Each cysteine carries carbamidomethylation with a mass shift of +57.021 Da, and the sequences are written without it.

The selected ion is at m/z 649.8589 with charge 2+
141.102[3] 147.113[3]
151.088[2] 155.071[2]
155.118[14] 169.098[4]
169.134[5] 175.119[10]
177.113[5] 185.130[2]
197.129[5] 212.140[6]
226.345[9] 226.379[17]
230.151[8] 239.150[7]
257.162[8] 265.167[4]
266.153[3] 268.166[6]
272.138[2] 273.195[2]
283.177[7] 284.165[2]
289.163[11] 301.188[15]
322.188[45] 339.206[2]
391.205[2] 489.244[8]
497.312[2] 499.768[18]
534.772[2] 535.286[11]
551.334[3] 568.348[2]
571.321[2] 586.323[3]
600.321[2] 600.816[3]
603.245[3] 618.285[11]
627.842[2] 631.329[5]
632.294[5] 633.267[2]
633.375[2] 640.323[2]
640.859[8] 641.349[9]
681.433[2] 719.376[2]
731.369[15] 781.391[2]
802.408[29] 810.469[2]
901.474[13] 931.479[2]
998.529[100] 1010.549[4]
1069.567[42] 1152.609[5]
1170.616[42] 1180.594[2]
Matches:
- KTAPVALEAENR - 0.99
Matched intensity: 71%
Bond coverage: 10 of 11
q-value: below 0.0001
Source protein: Synaptotagmin-like protein 2 (SYTL2, Q9HCH5)
Position in protein: 758-769
Organism: Homo sapiens
Residues the ladder does not order: A9-E10
Assignments:
141.102[3] [internal AP-CO] 147.113[3] [n/a]
151.088[2] [n/a] 155.071[2] [n/a]
155.118[14] [n/a] 169.098[4] [internal AP]
169.134[5] [internal PV-CO] 175.119[10] [y1+]
177.113[5] [n/a] 185.130[2] [internal AL]
197.129[5] [internal PV] 212.140[6] [b2-H2O+]
226.345[9] [n/a] 226.379[17] [n/a]
230.151[8] [b2+] 239.150[7] [n/a]
257.162[8] [n/a] 265.167[4] [n/a]
266.153[3] [n/a] 268.166[6] [internal APV]
272.138[2] [y2-NH3+] 273.195[2] [a3+]
283.177[7] [b3-H2O+] 284.165[2] [n/a]
289.163[11] [y2+] 301.188[15] [b3+]
322.188[45] [n/a] 339.206[2] [internal APVA]
391.205[2] [n/a] 489.244[8] [y4+]
497.312[2] [b5+] 499.768[18] [y9++]
534.772[2] [n/a] 535.286[11] [y10++]
551.334[3] [n/a] 568.348[2] [b6+]
571.321[2] [n/a] 586.323[3] [n/a]
600.321[2] [n/a] 600.816[3] [n/a]
603.245[3] [n/a] 618.285[11] [y5+]
627.842[2] [n/a] 631.329[5] [n/a]
632.294[5] [n/a] 633.267[2] [n/a]
633.375[2] [n/a] 640.323[2] [n/a]
640.859[8] [p-H2O++] 641.349[9] [p-NH3++]
681.433[2] [b7+] 719.376[2] [n/a]
731.369[15] [y6+] 781.391[2] [n/a]
802.408[29] [y7+] 810.469[2] [b8+]
901.474[13] [y8+] 931.479[2] [n/a]
998.529[100] [y9+] 1010.549[4] [b10+]
1069.567[42] [y10+] 1152.609[5] [y11-H2O+]
1170.616[42] [y11+] 1180.594[2] [n/a]

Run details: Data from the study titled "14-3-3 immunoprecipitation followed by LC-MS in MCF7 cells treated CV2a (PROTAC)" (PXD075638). Organism: Homo sapiens. Sample conditions: strain: MCF7; material: cells; extract: pan-14-3-3 immunoprecipitation. Protease for the digest: trypsin. Which instrument and fragmentation? Orbitrap Exploris 480 and HCD.